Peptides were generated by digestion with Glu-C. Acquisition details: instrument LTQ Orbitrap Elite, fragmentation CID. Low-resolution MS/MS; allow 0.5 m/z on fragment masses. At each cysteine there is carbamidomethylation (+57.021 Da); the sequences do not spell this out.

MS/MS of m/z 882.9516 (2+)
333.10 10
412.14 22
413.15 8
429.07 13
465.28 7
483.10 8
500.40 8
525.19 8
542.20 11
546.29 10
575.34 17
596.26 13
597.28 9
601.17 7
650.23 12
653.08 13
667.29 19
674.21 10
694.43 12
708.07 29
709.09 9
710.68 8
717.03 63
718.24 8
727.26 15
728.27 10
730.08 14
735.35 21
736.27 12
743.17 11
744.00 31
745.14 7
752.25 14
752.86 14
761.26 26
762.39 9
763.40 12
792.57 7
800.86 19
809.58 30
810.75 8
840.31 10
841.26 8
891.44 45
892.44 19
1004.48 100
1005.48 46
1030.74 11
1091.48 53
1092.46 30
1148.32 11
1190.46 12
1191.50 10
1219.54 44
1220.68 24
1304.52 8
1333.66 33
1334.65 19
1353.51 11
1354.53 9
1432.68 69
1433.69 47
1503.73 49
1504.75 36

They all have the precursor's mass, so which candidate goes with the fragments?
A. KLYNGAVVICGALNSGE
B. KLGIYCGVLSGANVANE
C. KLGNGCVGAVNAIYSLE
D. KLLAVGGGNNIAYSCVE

B, which is KLGIYCGVLSGANVANE. Tally of matched b and y ions: 1 for A, 23 for B, 6 for C and 5 for D.

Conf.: 99%
Peak labels:
m/z 1004.48: b9+
m/z 1432.68: b14+
m/z 717.03: b14++
m/z 1091.48: b10+
m/z 1503.73: b15+
m/z 1433.69: b14+ M+1
m/z 1005.48: b9+ M+1
m/z 891.44: b8+
m/z 1219.54: b12+
m/z 1504.75: b15+ M+1
m/z 1333.66: b13+
m/z 809.58: b16++
m/z 1092.46: b10+ M+1
m/z 761.26: y8+
m/z 1220.68: b12+ M+1
m/z 412.14: b4+
m/z 735.35: b6+
m/z 1334.65: b13+ M+1
m/z 892.44: b8+ M+1
m/z 667.29: b13++
m/z 575.34: b5+
m/z 1190.46: y12+
m/z 736.27: b6+ M+1
m/z 1353.51: y13+
m/z 333.10: y3+
m/z 1191.50: y12+ M+1
m/z 674.21: y7+
m/z 546.29: y5+ or b10++
m/z 762.39: y8+ M+1
m/z 1354.53: y13+ M+1
m/z 413.15: b4+ M+1
m/z 601.17: b12-H2O++